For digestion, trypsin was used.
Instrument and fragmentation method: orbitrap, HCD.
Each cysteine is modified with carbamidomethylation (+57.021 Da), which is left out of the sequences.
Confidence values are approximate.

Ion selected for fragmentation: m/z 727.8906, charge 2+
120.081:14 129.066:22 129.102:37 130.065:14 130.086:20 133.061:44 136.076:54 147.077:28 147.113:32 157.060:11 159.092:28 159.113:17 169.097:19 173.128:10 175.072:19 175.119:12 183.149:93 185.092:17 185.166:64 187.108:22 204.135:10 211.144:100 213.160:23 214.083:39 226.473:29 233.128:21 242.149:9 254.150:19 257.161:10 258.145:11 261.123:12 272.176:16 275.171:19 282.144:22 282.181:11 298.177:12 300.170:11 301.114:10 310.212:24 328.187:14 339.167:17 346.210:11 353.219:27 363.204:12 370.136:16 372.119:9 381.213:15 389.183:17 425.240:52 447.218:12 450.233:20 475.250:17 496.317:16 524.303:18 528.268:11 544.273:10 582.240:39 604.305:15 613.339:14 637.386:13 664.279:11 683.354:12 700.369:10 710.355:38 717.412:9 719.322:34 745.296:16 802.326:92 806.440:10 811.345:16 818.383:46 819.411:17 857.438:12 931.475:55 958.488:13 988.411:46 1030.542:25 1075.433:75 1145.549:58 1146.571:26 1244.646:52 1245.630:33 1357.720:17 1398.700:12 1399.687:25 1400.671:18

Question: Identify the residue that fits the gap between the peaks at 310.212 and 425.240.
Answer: The spacing of 115.028 matches aspartate (D), whose residue mass is 115.027.

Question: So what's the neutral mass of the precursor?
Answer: A neutral mass of 1453.767 Da follows from (m/z − 1.00728) × 2.

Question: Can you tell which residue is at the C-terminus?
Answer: Lysine, symbol K.

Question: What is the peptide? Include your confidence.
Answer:
1. PLVDVIVDEAEQK: 0.99

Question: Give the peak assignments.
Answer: y1-H2O 129.10; y1-NH3 130.09; y1 147.11; a2 183.15; b2 211.14; y2-H2O 257.16; y2-NH3 258.15; y2 275.17; b3 310.21; int LVD 328.19; b4 425.24; y4 475.25; a5 496.32; b5 524.30; b6 637.39; y6 719.32; y7 818.38; y8 931.48; y9 1030.54; y11 1244.65; y12 1357.72

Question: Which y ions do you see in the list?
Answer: y1, y2, y4, y6, y7, y8, y9, y11 and y12.